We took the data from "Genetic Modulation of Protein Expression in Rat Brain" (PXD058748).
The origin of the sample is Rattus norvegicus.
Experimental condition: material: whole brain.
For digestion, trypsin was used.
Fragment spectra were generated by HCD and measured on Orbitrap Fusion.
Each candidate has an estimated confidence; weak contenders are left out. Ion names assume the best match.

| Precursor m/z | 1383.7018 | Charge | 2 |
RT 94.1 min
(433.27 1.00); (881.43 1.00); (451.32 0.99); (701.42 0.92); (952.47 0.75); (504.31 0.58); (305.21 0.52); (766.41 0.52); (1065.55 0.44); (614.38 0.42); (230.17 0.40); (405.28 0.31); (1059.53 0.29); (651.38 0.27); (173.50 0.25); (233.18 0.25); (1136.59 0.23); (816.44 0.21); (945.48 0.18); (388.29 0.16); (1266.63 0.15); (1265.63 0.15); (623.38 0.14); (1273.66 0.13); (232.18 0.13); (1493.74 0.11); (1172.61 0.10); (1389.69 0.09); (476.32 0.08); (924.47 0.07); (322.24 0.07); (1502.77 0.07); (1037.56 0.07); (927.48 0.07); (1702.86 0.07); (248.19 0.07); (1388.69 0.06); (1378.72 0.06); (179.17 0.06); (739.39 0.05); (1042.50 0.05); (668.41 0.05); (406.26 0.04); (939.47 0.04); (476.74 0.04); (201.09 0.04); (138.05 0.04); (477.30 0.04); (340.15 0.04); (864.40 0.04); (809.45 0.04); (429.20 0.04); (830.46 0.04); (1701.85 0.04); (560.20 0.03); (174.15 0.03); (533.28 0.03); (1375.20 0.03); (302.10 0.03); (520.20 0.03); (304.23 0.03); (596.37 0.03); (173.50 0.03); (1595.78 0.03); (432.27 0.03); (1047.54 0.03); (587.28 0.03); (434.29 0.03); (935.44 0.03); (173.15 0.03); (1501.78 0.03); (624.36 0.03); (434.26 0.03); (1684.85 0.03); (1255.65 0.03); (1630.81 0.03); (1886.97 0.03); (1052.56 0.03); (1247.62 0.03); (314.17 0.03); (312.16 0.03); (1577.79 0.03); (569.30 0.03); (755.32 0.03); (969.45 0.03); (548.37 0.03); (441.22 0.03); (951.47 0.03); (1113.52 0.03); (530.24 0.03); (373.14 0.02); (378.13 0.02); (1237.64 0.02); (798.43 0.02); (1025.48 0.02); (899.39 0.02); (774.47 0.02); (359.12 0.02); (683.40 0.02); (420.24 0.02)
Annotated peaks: 451.32 y1 +K(tmtpro), 614.38 y2 +Y, 701.42 y3 +S, 816.44 y4 +D, 945.48 y5 +E, 1059.53 y6 +N, 1172.61 y7 +L, 1273.66 y8 +T, 1388.69 y9 +D, 1501.78 y10 +L, 1630.81 y11 +E, 1701.85 y12 +A, 433.27 b1 +(tmtpro)-Q, 504.31 b2 +A, 651.38 b3 +F, 766.41 b4 +D, 881.43 b5 +D, 952.47 b6 +A, 1065.55 b7 +I, 1136.59 b8 +A, 1265.63 b9 +E, 1378.72 b10 +L, 1493.74 b11 +D, 434.29 y1-NH3, 596.37 y2-H2O, 683.40 y3-H2O, 798.43 y4-H2O, 927.48 y5-H2O, 1042.50 y6-NH3, 1255.65 y8-H2O, 864.40 b5-NH3, 935.44 b6-NH3, 1047.54 b7-H2O, 1247.62 b9-H2O, 405.28 a1, 476.32 a2, 623.38 a3, 924.47 a6, 1037.56 a7, 1237.64 a9, 201.09 AE internal, 302.10 DDA internal, 314.17 IAE internal, 359.12 NED internal, 378.13 FDD internal, 429.20 AELD internal, 305.21 intact tag, 1266.63 b9 isotope, 1389.69 y9 isotope, 1702.86 y12 isotope
Putative peptide: (tmtpro)-QAFDDAIAELDTLNEDSYK(tmtpro)
Confidence: 99%
PTMs: a TMTpro tag on the N-terminus and a TMTpro tag on K19
Formula: C109[13C]14H190N24[15N]4O43
Theoretical neutral mass: 2765.3893 Da
Error: -0.1 ppm
Matched intensity: 79%
Bonds covered: 18 of 18
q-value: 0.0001
Source protein: 14-3-3 protein eta (Ywhah, P68511)
Location: 199-217